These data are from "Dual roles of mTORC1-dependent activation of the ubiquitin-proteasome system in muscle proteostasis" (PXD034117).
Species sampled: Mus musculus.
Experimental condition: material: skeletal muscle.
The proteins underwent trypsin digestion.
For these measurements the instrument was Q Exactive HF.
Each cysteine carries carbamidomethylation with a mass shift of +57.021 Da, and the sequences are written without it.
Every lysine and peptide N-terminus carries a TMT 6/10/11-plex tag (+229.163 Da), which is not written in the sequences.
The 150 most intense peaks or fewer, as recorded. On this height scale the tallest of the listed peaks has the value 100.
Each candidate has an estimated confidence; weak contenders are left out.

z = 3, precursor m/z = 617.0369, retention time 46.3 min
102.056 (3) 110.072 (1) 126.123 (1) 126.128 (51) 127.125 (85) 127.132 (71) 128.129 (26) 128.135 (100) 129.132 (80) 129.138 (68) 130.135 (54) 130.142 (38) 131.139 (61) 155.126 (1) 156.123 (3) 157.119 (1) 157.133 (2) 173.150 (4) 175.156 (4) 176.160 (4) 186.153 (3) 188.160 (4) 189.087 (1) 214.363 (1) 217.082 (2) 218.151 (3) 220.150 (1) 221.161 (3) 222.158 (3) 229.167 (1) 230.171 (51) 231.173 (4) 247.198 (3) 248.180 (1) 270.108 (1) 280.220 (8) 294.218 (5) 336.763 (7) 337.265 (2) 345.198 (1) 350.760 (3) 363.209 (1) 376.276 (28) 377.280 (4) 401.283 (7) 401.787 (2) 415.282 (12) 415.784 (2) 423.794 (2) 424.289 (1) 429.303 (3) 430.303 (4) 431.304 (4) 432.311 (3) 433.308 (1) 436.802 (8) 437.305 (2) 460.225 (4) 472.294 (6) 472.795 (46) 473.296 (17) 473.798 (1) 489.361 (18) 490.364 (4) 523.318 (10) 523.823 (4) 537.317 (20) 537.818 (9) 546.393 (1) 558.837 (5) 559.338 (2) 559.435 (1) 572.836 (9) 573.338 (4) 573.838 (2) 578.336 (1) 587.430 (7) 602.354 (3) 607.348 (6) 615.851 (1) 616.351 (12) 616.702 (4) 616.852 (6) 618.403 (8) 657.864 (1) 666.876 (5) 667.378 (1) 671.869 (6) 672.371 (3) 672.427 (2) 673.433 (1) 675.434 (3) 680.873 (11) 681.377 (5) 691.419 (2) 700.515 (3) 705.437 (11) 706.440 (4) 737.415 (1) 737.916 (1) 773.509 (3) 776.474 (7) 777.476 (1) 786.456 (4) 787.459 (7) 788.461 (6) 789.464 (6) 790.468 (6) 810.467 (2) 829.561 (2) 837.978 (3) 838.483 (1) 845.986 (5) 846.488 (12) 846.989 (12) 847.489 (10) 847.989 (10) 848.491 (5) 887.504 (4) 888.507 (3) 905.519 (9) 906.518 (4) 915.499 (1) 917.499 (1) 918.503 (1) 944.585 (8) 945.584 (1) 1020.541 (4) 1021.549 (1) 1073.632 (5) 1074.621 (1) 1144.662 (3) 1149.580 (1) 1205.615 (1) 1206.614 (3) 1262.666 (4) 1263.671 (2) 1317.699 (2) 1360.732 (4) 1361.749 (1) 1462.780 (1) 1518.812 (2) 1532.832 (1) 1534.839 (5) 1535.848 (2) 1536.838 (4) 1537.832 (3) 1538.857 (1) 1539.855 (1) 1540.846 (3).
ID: ELKDAESEIK
Confidence: 55%
Competing matches: ELDKAESEIK - 10%; ELDKEASEIK - 10%
The order of two neighbouring residues is in doubt.
Neutral mass: 1848.089 Da
Assignments (top candidate): 376.276 [y1], 489.361 [y2], 705.437 [y4], 905.519 [y6], 1020.541 [y7], 472.294 [b2], 829.561 [b3], 415.282 [b3 2+], 944.585 [b4], 472.795 [b4 2+], 1144.662 [b6], 572.836 [b6 2+], 1360.732 [b8], 680.873 [b8 2+], 737.415 [b9 2+], 887.504 [y6-H2O], 607.348 [b7-H2O 2+], 671.869 [b8-H2O 2+], 102.056 [E immonium], 230.171 [whole tag], 126.123 [reporter], 126.128 [reporter], 127.125 [reporter], 127.132 [reporter], 128.129 [reporter], 128.135 [reporter], 129.132 [reporter], 129.138 [reporter], 130.135 [reporter], 130.142 [reporter], 131.139 [reporter], 231.173 [whole tag 13C], 377.280 [y1 13C], 415.784 [b3 2+ 13C], 473.296 [b4 2+ 13C], 473.798 [b4 2+ 13C2], 490.364 [y2 13C], 573.338 [b6 2+ 13C], 573.838 [b6 2+ 13C2], 672.371 [b8-H2O 2+ 13C], 681.377 [b8 2+ 13C], 706.440 [y4 13C], 737.916 [b9 2+ 13C], 888.507 [y6-H2O 13C], 906.518 [y6 13C], 945.584 [b4 13C], 1021.549 [y7 13C]